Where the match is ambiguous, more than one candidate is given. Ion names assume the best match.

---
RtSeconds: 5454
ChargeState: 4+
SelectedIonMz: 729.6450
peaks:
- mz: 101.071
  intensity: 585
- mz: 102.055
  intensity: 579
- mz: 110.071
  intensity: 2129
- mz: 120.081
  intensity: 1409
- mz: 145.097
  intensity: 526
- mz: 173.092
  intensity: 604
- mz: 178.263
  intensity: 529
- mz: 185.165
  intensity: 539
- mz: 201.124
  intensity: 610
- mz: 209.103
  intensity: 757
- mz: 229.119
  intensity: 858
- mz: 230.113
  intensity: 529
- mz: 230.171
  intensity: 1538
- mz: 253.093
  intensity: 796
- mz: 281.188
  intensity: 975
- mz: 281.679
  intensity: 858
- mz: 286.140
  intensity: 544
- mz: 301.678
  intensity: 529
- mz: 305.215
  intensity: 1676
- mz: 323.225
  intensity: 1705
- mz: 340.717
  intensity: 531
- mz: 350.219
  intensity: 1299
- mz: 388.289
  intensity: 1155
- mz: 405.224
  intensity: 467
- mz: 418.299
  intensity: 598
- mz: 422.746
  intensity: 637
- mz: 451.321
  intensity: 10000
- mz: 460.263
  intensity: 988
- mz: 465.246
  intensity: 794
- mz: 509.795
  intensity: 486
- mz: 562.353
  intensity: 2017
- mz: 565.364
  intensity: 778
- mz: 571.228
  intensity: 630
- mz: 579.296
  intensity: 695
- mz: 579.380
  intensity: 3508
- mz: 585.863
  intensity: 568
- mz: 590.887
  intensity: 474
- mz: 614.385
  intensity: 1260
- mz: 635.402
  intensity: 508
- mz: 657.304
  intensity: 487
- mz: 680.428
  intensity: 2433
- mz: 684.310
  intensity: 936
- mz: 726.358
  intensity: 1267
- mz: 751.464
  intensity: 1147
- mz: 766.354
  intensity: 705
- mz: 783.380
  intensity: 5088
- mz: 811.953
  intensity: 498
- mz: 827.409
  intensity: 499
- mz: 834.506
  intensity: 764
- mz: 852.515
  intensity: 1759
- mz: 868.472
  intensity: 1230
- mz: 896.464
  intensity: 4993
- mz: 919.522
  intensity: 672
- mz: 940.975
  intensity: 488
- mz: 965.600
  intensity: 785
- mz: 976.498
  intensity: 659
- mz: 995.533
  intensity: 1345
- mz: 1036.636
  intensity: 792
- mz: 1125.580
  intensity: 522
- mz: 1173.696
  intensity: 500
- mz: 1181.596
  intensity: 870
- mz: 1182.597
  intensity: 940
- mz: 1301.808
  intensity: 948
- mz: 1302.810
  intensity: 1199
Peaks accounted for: y1 (451.321); y2 (579.380); y3 (680.428); y3^2 (340.717); y4 (751.464); y5 (852.515); y6 (965.600); y7 (1036.636); y8 (1173.696); b3 (350.219); b4 (465.246); b6 (726.358); b7 (783.380); b8 (896.464); b9 (995.533); b11 (1181.596); y2-NH3 (562.353); y2-NH3^2 (281.679); y5-H2O (834.506); b7-NH3 (766.354); a2 (185.165); a8 (868.472); internal TA-CO (145.097); internal TA (173.092); internal TV (201.124); internal HA (209.103); internal VE (229.119); internal TQ (230.113); internal HD (253.093); internal VEG (286.140); imm. Q (101.071); imm. E (102.055); imm. H (110.071); imm. F (120.081); cleaved tag (305.215); b11 13C (1182.597)
Peptide: VIHDNFGIVEGLM[Oxidation]TTVHAITATQK[TMTpro]
Reliability: confident, 98%
Modifications: oxidation on M13 and a TMTpro tag on K24
Molecular formula: C123[13C]7H212N32[15N]2O39S
Calculated monoisotopic mass: 2914.5547 Da
Precursor mass error: -1.3 ppm
Explained intensity: 72%
Bonds covered: 15 of 23
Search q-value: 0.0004
Residues whose order the peaks leave open: V1-H3, N5-F6, E10-G11, L12-V16

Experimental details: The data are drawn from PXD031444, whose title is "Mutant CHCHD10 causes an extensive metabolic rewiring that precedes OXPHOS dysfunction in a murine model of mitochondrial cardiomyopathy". Species: Mus musculus. The sample: material: heart. Peptides were generated by digestion with trypsin. Fragment spectra were generated by HCD and measured on Orbitrap Fusion Lumos.